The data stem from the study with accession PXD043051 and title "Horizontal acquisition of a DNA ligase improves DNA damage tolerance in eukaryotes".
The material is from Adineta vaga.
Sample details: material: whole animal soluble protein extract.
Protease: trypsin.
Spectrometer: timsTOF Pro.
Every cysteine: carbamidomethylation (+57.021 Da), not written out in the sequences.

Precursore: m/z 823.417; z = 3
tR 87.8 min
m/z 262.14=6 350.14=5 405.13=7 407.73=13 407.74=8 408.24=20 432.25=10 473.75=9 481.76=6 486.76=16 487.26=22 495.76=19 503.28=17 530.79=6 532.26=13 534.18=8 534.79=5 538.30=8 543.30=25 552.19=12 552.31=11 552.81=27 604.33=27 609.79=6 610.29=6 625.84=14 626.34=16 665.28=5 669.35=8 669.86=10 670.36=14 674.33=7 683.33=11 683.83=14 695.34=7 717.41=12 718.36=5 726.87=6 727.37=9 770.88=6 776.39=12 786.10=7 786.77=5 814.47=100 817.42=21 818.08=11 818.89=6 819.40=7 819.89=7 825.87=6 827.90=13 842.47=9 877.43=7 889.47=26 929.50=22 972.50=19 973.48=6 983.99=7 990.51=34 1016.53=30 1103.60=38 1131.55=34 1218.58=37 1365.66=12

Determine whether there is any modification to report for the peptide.
Modifications to report: none.

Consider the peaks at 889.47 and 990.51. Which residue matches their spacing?
Here the gap is 101.04, a match for threonine (T) with its residue mass of 101.05.

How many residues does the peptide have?
Residue count: 22.

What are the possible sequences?
NFNRPFLTLFSDSDPITAGLDK
Estimated confidence: confident, 99%
Next best: none in contention

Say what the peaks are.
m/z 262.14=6[y2] 350.14=5[int. FSD] 405.13=7[unknown] 407.73=13[y8++] 407.74=8[unknown] 408.24=20[unknown] 432.25=10[y4] 473.75=9[unknown] 481.76=6[unknown] 486.76=16[b8-H2O++] 487.26=22[unknown] 495.76=19[b8++] 503.28=17[y5] 530.79=6[unknown] 532.26=13[b4] 534.18=8[unknown] 534.79=5[unknown] 538.30=8[unknown] 543.30=25[b9-H2O++] 552.19=12[unknown] 552.31=11[b9++] 552.81=27[unknown] 604.33=27[y6] 609.79=6[y12++] 610.29=6[y12++ iso1] 625.84=14[b10++] 626.34=16[b10++ iso1] 665.28=5[unknown] 669.35=8[b11++] 669.86=10[b11++ iso1] 670.36=14[b11++ iso2] 674.33=7[y13-H2O++] 683.33=11[y13++] 683.83=14[y13++ iso1] 695.34=7[unknown] 717.41=12[y7] 718.36=5[b12-NH3++] 726.87=6[b12++] 727.37=9[b12++ iso1] 770.88=6[unknown] 776.39=12[b6] 786.10=7[unknown] 786.77=5[unknown] 814.47=100[y8] 817.42=21[parent-H2O+++] 818.08=11[unknown] 818.89=6[b14-H2O++] 819.40=7[b14-H2O++ iso1] 819.89=7[unknown] 825.87=6[unknown] 827.90=13[b14++] 842.47=9[unknown] 877.43=7[unknown] 889.47=26[b7] 929.50=22[y9] 972.50=19[b8-H2O] 973.48=6[b8-NH3] 983.99=7[unknown] 990.51=34[b8] 1016.53=30[y10] 1103.60=38[b9] 1131.55=34[y11] 1218.58=37[y12] 1365.66=12[y13]

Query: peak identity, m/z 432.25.
Peak at m/z 432.25, assigned y4: the last 4 residues (GLDK), charge 1+.

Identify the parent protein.
AB hydrolase-1 domain-containing protein (IZO911_LOCUS22853, A0A814NWZ9, Adineta steineri), residues 303 to 324; number of other genes with the same peptide: 5.